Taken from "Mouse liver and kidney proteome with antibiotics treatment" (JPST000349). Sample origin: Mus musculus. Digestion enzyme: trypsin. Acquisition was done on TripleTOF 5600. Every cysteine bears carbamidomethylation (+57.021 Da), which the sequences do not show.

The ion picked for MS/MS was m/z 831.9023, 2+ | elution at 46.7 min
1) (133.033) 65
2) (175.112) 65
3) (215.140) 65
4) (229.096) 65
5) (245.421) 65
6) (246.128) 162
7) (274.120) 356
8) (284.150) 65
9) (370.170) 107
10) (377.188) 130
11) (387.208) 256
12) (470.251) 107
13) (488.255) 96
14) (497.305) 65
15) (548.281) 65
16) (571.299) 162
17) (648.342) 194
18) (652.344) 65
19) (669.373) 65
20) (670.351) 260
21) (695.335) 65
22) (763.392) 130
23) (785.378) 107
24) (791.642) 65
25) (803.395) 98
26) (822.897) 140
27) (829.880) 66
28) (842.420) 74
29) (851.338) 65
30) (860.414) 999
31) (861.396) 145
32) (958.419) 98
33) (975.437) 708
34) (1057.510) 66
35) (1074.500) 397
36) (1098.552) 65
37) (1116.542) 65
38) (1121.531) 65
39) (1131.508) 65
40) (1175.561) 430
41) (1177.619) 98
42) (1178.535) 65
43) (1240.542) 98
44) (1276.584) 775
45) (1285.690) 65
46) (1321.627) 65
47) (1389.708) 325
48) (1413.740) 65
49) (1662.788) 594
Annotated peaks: 648.342 is y6, 860.414 is y8, 975.437 is y9, 1074.500 is y10, 1175.561 is y11, 1276.584 is y12, 1389.708 is y13, 695.335 is y13^2+, 274.120 is b2, 387.208 is b3, 488.255 is b4, 803.395 is b7, 1116.542 is b10, 958.419 is y9-NH3, 470.251 is b4-H2O, 571.299 is b5-H2O, 670.351 is b6-H2O, 785.378 is b7-H2O, 246.128 is a2, 822.897 is precursor-H2O^2+, 215.140 is LT internal
Candidates, best first:
1. CLLTTVDPDTGISDR	0.99
PTMs: only the fixed ones
Monoisotopic mass: 1661.7931 Da
Intensity explained: 69%
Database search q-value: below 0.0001
Protein match: Mitochondrial amidoxime-reducing component 1 (Mtarc1, Q9CW42)
Location: 276-290
Residues the ladder does not order: C1-L2, P8-D9, G11-R15